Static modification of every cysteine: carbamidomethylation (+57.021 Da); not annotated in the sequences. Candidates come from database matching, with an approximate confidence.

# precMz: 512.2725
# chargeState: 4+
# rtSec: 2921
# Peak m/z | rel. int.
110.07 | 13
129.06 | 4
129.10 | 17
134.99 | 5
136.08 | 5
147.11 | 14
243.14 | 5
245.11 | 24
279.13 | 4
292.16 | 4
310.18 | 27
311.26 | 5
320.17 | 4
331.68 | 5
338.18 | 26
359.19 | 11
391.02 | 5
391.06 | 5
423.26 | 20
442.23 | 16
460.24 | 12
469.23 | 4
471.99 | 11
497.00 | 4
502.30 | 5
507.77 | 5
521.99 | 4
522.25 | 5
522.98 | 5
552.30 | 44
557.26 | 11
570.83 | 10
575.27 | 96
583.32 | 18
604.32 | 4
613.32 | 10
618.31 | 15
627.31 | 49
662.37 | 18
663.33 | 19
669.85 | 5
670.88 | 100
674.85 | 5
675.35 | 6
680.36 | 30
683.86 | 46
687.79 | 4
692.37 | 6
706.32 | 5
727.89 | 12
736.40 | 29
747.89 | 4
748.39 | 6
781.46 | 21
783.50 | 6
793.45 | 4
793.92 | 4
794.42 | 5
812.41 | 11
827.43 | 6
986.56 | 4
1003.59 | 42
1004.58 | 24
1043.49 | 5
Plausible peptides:
1. KTETDMSLHPLLQEIYK	secure
Mods: none
Error: +5.2 ppm
Backbone bonds with an ion: 12 of 16
Organism: Homo sapiens
Neutral mass: 2045.061 Da
Order taken from the database: K1-E3, S7-L8, P10-L11
Assignments: y1 at 147.11, y2 at 310.18, y3 at 423.26, y4 at 552.30, y5 at 680.36, y6 at 793.45, y8 at 1003.59, y8++ at 502.30, y9++ at 570.83, y11++ at 670.88, y12++ at 736.40, y13++ at 793.92, b3 at 359.19, b4 at 460.24, b5 at 575.27, b6 at 706.32, b9 at 1043.49, b9++ at 522.25, b11++ at 627.31, b12++ at 683.86, b13++ at 747.89, b14++ at 812.41, y1-H2O at 129.10, y2-H2O at 292.16, y5-NH3 at 663.33, y5-H2O++ at 331.68, y8-NH3 at 986.56, y11-NH3++ at 662.37, y12-NH3++ at 727.89, b4-H2O at 442.23, b5-H2O at 557.26, b5-H2O++ at 279.13, b11-H2O++ at 618.31, b12-H2O++ at 674.85, b12-NH3++ at 675.35, p-H2O++++ at 507.77, EI internal at 243.14, SLH internal at 338.18, MSLH internal at 469.23, H immonium at 110.07, Y immonium at 136.08, b13++ 13C at 748.39, y13++ 13C at 794.42

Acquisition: Source organism: Homo sapiens. The digestion used trypsin. Note that fragmentation was by HCD.